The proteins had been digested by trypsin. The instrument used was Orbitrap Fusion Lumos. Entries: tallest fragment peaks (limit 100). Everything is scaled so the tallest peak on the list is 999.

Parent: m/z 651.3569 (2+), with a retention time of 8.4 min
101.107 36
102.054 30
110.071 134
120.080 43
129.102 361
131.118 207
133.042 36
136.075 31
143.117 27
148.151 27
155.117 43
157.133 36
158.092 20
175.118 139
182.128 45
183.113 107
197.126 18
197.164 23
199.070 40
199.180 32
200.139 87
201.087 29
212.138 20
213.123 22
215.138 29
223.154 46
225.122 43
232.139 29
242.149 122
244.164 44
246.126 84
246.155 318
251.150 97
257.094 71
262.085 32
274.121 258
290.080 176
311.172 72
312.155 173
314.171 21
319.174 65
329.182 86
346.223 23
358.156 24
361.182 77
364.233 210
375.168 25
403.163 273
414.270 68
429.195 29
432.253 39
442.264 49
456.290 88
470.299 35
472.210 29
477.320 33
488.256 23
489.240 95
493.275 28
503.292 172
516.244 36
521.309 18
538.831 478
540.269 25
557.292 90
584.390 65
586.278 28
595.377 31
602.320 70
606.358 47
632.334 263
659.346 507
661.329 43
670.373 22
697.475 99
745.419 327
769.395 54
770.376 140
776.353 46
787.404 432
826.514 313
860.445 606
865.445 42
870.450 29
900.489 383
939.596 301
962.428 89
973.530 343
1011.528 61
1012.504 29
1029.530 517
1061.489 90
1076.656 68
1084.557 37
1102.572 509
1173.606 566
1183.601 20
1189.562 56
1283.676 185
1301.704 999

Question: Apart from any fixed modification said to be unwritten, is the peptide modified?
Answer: None to report.

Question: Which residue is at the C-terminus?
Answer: Arginine, i.e. R.

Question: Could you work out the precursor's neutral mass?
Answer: It comes to 1300.699 Da, via (m/z − 1.00728) × 2.

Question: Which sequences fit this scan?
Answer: KAEIDIEAISGR
Match confidence: 0.99

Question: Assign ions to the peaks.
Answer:
175.12: y1
232.14: y2
319.17: y3
432.25: y4
503.29: y5
632.33: y6
745.42: y7
860.45: y8
973.53: y9
1102.57: y10
1173.61: y11
200.14: b2
329.18: b3
442.26: b4
557.29: b5
670.37: b6
870.45: b8
158.09: y1-NH3
1084.56: y10-H2O
182.13: b2-H2O
183.11: b2-NH3
311.17: b3-H2O
312.16: b3-NH3
540.27: b5-NH3
101.11: a1
414.27: a4
1301.70: precursor
314.17: internal-AEI
429.20: internal-AEID
102.05: E immonium
Likely also present: LC[+57.0215]ELQGLQDAR, 2+, precursor 651.83. Ions: y2 246.16, b2 274.12, y3 361.18, b3 403.16, y4 489.24, b4 516.24, y5 602.32, y6 659.35, y7 787.40, y8 900.49, y9 1029.53, y10 1189.56